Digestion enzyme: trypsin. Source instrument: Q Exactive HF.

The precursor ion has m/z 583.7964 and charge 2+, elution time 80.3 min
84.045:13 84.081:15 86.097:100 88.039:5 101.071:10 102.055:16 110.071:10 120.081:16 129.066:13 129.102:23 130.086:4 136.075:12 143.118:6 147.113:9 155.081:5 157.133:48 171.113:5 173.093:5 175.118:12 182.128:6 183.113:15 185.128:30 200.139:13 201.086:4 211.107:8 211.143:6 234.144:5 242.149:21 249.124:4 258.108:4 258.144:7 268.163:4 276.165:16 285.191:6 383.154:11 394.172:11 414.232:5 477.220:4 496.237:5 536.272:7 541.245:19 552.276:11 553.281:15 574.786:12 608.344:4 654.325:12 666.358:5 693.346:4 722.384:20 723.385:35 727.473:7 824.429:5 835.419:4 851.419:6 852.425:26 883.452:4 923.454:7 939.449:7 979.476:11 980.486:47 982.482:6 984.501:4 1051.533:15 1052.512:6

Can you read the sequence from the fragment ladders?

Precursor m/z 583.7964, charge 2+, neutral mass 1165.578 Da.

y ladder (C-terminus first), start = water + proton (19.018):
y1 147.113: +128.095 = K
y2 234.144: +87.031 = S
y3 394.172: +160.028 = C(+57.02)
y4 541.245: +147.073 = F
y5 654.325: +113.080 = L/I
y7 824.429: +170.104 = possibly A + V, or G + L/I
y8 939.449: +115.020 = D
The gap from the last y ion to the whole peptide (MH+) is 227.14, which corresponds to possibly A + R, or L/I + N, or Q + V

That gives {227.14}D{170.104}LFC[Carbamidomethyl]SK; these steps do not settle the rest. L = Leu or Ile.

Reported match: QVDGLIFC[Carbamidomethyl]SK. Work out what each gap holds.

The gap of 227.14 is QV, calculated 227.127.
The gap of 170.104 is GL, calculated 170.106.
Total: 1165.580 Da calculated, 1165.578 Da from the precursor.

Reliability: high, 99%
Peaks accounted for:
ion	m/z
y1	147.113
y2	234.144
y3	394.172
y4	541.245
y5	654.325
y7	824.429
y8	939.449
y1-18	129.102
y1-17	130.086
b2-17	211.107
b4-17	383.154
b5-17	496.237
b6-18	608.344
a1	101.071
a2	200.139
precursor-18^2	574.786
Q-17 immonium	84.045
K-17 immonium	84.081
L/I immonium	86.097
D immonium	88.039
F immonium	120.081
Looks chimeric with: LAGAEGLFETR (2+, m/z 582.31): y1 175.118, b2 185.128, b3 242.149, y2 276.165, y4 552.276, y6 722.384, y7 851.419, y9 979.476